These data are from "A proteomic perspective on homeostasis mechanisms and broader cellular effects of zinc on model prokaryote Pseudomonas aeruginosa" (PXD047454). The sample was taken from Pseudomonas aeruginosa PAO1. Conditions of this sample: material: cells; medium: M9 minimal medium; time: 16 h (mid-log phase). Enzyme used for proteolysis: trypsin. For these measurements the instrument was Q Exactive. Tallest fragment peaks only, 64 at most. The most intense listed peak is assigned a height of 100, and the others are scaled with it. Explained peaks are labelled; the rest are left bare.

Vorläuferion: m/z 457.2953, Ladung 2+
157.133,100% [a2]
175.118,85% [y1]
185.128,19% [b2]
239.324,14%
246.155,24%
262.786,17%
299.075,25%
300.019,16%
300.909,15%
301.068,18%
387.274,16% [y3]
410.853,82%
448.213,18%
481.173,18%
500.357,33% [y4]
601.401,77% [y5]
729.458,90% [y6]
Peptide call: ALQTLLVR, probability 99%
Mods: none
Share of listed intensity explained: 63%
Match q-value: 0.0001
From protein: DUF2066 domain-containing protein (PA0946, Q9I512)
Location: 48-55
Protein's organism: Pseudomonas aeruginosa
Observed mass: 912.576 Da
Residues the ladder does not order: A1-L2, L6-V7